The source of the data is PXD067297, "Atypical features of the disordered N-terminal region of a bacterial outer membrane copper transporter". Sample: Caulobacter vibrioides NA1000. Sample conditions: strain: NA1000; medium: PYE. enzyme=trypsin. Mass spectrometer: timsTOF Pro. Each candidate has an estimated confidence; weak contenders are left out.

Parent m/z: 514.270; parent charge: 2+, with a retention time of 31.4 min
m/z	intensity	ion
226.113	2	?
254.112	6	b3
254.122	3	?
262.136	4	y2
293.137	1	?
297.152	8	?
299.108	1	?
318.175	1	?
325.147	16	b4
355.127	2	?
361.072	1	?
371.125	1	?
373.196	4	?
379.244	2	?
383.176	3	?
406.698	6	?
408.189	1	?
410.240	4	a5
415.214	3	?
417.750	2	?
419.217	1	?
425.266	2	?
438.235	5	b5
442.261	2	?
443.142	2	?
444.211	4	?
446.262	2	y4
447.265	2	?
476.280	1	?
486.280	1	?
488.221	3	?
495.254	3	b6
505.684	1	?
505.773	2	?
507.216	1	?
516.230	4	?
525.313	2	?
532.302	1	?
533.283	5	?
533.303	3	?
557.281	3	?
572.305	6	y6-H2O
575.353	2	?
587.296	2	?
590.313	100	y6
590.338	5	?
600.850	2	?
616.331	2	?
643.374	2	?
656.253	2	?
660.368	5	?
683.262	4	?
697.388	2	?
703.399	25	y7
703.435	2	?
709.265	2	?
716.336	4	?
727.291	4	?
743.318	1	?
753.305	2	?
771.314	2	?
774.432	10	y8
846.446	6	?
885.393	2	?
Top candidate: [Gln->pyro-Glu]-QAAAIGSALDK (prob. 0.99)
Monoisotopic mass: 1026.5346 Da | Protein match: Serine--tRNA ligase (serS, B8GX53) | Protein positions: 241-251 | Protein's organism: Caulobacter vibrioides | Precursor neutral mass: 1026.525 Da | Residues the ladder does not order: Q1-A3, A8-L9, D10-K11